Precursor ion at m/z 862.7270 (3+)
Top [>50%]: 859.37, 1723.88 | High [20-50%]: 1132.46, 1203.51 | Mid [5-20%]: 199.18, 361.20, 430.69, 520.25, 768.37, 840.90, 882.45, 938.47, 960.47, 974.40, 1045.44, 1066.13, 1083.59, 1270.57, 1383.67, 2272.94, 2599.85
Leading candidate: SHTVSAQGGITC[+57.0215]AIASADPNDD[+57.0215]WR
Estimated probability: 20%
Lower-ranked matches: SHTVSAQGGITC[+57.0215]AIASADPND[+57.0215]DWR (20%)
Precursor neutral mass: 2585.159 Da
What each peak is, assuming the first: 859.37 = y6 | 1203.51 = y10 | 1132.46 = y9 | 974.40 = y7 | 361.20 = y2 | 1270.57 = b13 | 1045.44 = y8 | 768.37 = b8 | 1383.67 = b14 | 938.47 = b10 | 520.25 = b11++

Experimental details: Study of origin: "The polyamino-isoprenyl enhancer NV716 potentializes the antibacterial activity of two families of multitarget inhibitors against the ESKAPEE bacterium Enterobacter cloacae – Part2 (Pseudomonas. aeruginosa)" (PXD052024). The material is from Pseudomonas aeruginosa BWHPSA046. Lysate (1 mg/mL) incubated with CyC32yne 200 µM or DMSO overnight; click reaction with desthiobiotin-PEG3-azide; acetone precipitation; streptavidin enrichment; in-gel trypsin digestion; nanoLC-MS/MS on Q Exactive Plus (HCD). Sample details: strain: PAO1; material: total cell lysate; extract: streptavidin enrichment of desthiobiotin-clicked proteins. The sample was digested using trypsin. What were the spectra measured on? Q Exactive Plus. Peaks come from MaxQuant's processed lists, in which most multiply charged fragments are given as 1+.